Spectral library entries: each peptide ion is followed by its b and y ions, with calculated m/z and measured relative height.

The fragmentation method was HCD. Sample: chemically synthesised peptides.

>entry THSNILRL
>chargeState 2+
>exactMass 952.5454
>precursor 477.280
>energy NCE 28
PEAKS
132.10 (9)(y1+) 239.11 (61)(b2+)
288.20 (2)(y2+) 326.15 (6)(b3+)
401.29 (5)(y3+) 411.73 (10)(b7++)
426.76 (33)(y7++) 514.37 (3)(y4+)
553.27 (2)(b5+) 628.41 (17)(y5+)
715.45 (100)(y6+)
END

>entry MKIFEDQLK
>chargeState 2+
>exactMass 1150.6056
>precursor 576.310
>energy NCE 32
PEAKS
147.11 (13)(y1+) 260.14 (45)(b2+)
260.20 (7)(y2+) 373.23 (33)(b3+)
388.26 (10)(y3+) 390.20 (3)(y6++)
503.28 (15)(y4+) 510.79 (27)(y8++)
520.30 (3)(b4+) 632.33 (17)(y5+)
649.34 (1)(b5+) 764.36 (3)(b6+)
779.39 (79)(y6+) 892.48 (100)(y7+)
1005.51 (2)(b8+) 1020.57 (9)(y8+)
END

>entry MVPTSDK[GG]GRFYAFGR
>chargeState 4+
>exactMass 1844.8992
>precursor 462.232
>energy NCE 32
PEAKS
175.12 (5)(y1+) 231.12 (12)(b2+)
232.14 (5)(y2+) 379.21 (11)(y3+)
450.25 (8)(y4+) 458.74 (1)(y7++)
487.25 (13)(y8++) 539.27 (33)(y13+++)
608.32 (36)(y9++) 613.31 (4)(y5+)
665.84 (12)(y10++) 709.35 (74)(y11++)
759.88 (100)(y12++) 760.38 (89)(y6+)
808.40 (4)(y13++)
END

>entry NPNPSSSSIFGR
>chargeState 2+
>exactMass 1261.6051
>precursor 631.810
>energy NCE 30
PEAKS
175.12 (3)(y1+) 212.10 (41)(b2+)
232.14 (6)(y2+) 326.15 (10)(b3+)
379.21 (10)(y3+) 469.24 (17)(y9++)
492.29 (4)(y4+) 526.26 (5)(y10++)
574.79 (14)(y11++) 579.32 (7)(y5+)
666.36 (11)(y6+) 753.39 (12)(y7+)
840.42 (12)(y8+) 937.47 (100)(y9+)
1051.52 (16)(y10+)
END

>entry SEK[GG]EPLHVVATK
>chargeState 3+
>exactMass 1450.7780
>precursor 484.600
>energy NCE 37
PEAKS
147.11 (91)(y1+) 217.08 (62)(b2+)
248.16 (91)(y2+) 319.20 (86)(y3+)
327.70 (72)(y6++) 343.16 (8)(b5++)
384.24 (10)(y7++) 418.27 (99)(y4+)
432.77 (54)(y8++) 459.22 (49)(b3+)
468.23 (17)(b7++) 497.29 (4)(y9++)
517.33 (100)(y5+) 517.77 (5)(b8++)
588.26 (13)(b4+) 654.39 (81)(y6+)
767.48 (18)(y7+) 798.40 (14)(b6+)
864.53 (97)(y8+) 935.46 (4)(b7+)
993.57 (13)(y9+)
END

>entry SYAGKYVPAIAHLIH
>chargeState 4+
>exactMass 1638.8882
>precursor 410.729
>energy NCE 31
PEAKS
156.08 (98)(y1+) 235.15 (20)(y6+++)
251.10 (27)(b2+) 260.16 (19)(y4++)
269.16 (26)(y2+) 291.18 (20)(y8+++)
295.67 (17)(y5++) 322.14 (5)(b3+)
352.22 (13)(y6++) 379.16 (4)(b4+)
382.24 (18)(y3+) 387.73 (14)(y7++)
421.25 (3)(y11+++) 436.26 (100)(y8++)
440.26 (7)(y12+++) 463.94 (22)(y13+++)
485.80 (6)(y9++) 507.26 (9)(b5+)
519.30 (48)(y4+) 567.33 (2)(y10++)
590.34 (39)(y5+) 670.32 (29)(b6+)
703.42 (19)(y6+) 769.39 (2)(b7+)
774.46 (15)(y7+) 871.51 (19)(y8+)
END

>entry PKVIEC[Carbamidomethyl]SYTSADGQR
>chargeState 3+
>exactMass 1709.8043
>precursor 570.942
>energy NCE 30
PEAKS
175.12 (10)(y1+) 226.15 (18)(b2+)
303.18 (2)(y2+) 317.15 (4)(y6++)
325.22 (9)(b3+) 360.20 (40)(y3+)
367.68 (4)(y7++) 407.71 (5)(b7++)
438.31 (7)(b4+) 475.23 (49)(y4+)
489.24 (3)(b8++) 539.77 (5)(b9++)
546.26 (40)(y5+) 567.35 (6)(b5+)
633.30 (96)(y6+) 727.38 (6)(b6+)
734.34 (100)(y7+) 814.41 (28)(b7+)
897.41 (12)(y8+) 977.48 (17)(b8+)
984.44 (8)(y9+) 1078.52 (5)(b9+)
END